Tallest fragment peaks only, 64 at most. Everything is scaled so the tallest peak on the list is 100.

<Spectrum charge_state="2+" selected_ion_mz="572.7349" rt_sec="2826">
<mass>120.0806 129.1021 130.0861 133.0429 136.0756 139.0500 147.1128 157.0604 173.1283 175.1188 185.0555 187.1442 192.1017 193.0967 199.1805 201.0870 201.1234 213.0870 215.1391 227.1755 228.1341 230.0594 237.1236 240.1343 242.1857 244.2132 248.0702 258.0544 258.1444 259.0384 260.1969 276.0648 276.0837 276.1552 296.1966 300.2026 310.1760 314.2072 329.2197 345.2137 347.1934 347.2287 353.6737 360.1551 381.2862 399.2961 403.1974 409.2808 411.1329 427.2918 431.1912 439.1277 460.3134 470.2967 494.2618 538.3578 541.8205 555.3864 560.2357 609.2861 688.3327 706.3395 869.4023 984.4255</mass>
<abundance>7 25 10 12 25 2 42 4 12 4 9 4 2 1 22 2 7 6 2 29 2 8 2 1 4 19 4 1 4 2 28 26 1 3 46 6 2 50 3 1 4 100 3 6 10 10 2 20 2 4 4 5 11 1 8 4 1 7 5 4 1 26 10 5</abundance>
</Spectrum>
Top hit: C(cam)DYPDFAEK, 99%
Calculated monoisotopic mass: 1143.4543 Da | Mass error: +0.8 ppm | Source protein: Ribose 5-phosphate isomerase, putative (EHI_176150, C4MB22) | Protein positions: 40-48 | Species: Entamoeba histolytica | Measured neutral mass: 1143.455 Da | Order not shown by the fragments: none
Peak identities: y1 (147.1128), y6 (706.3395), b2 (276.0648), immonium Y (136.0756), y1-18 (129.1021), a1 (133.0429), y1-17 (130.0861), y7 (869.4023), y4 (494.2618), immonium F (120.0806), internal PDF (360.1551), b3 (439.1277), internal PDFAE (560.2357), y8 (984.4255), y5 (609.2861), y2-18 (258.1444), internal PDFA (431.1912), a2 (248.0702), y3 (347.1934), y6^2 (353.6737), y2 (276.1552), a3 (411.1329), b2-18 (258.0544), y6-18 (688.3327)

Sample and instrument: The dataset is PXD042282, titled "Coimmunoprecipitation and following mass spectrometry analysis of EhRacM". This sample is of Entamoeba histolytica HM-1:IMSS origin. Experimental condition: strain: HM-1:IMSS; material: trophozoites; genotype: empty vector (pEhEx-HA mock); treatment: DSP crosslinking; medium: BIS medium; extract: anti-HA co-immunoprecipitation eluate. Cleaved with trypsin. Data acquired on Orbitrap Fusion Lumos.